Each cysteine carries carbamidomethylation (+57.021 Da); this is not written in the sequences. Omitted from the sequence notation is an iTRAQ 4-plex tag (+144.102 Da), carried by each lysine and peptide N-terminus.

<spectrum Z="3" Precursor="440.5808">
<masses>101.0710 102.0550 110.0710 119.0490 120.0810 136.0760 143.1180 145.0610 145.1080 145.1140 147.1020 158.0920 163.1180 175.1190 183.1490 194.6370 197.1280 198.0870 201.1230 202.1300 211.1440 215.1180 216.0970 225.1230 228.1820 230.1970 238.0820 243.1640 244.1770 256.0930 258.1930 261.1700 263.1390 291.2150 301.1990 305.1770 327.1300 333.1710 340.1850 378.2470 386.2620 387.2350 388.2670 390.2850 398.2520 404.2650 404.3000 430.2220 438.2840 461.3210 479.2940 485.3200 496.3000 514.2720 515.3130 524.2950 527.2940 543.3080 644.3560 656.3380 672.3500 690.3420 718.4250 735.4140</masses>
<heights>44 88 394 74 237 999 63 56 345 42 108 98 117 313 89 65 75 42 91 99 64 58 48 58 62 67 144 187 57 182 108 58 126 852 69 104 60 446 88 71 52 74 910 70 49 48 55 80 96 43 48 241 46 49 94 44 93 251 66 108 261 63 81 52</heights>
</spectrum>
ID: GMPLEYPPK
Assignment confidence: high
Error: +0.5 ppm
Matched intensity: 57%
Organism: Mus musculus
Neutral mass: 1318.721 Da
Peaks accounted for: {"291.22": "y_1+", "388.27": "y_2+", "194.64": "y_2++", "485.32": "y_3+", "243.16": "y_3++", "202.13": "b_1+", "333.17": "b_2+", "430.22": "b_3+", "543.31": "b_4+", "672.35": "b_5+", "305.18": "a_2+", "515.31": "a_4+", "644.36": "a_5+", "183.15": "int PL-CO", "211.14": "int PL", "340.19": "int PLE", "102.06": "immonium E", "136.08": "immonium Y", "145.11": "cleaved tag"}

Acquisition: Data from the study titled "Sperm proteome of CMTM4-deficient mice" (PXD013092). Species of origin: Mus musculus. Sample conditions: material: sperm; itraq mix: Cmtm4 knockout and wild type. The protease used was trypsin. Analysis was carried out on Q Exactive.